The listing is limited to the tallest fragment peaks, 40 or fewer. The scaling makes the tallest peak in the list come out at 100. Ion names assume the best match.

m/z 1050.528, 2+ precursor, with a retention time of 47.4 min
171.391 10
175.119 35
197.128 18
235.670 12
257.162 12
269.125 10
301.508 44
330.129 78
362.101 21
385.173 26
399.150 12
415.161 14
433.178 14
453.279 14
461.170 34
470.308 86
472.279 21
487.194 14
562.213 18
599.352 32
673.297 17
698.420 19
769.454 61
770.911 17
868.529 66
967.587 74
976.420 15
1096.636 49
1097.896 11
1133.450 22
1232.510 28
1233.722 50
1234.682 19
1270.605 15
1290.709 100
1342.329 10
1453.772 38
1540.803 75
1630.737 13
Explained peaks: 175.119 [y1 +R], 470.308 [y4 +PVV], 599.352 [y5 +E], 698.420 [y6 +V], 769.454 [y7 +A], 868.529 [y8 +V], 967.587 [y9 +V], 1096.636 [y10 +E], 1290.709 [y12 +GH], 1453.772 [y13 +Y], 1540.803 [y14 +S], 770.911 [y14^2+], 330.129 [b3 +VDD], 461.170 [b4 +M], 1133.450 [b10], 1232.510 [b11 +V], 1630.737 [b15], 257.162 [y2-NH3], 453.279 [y4-NH3], 197.128 [internal-PV], 362.101 [internal-DDM], 487.194 [internal-YGHE]
Proposed peptides:
1. VDDMVSYGHEVVAVEPVVR | 0.99
Mods: none
Molecular formula: C92H146N24O30S
Monoisotopic mass: 2099.0357 Da
Bond coverage: 13 of 18
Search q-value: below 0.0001
Neutral mass: 2099.041 Da
Residues the ladder does not order: V1-D3, G8-H9, P16-V18

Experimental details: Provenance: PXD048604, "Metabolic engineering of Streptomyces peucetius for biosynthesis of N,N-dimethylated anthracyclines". The biological material was derived from Streptomyces peucetius subsp. caesius. The proteins underwent trypsin digestion. MS2 spectra: HCD, acquired on Q Exactive HF.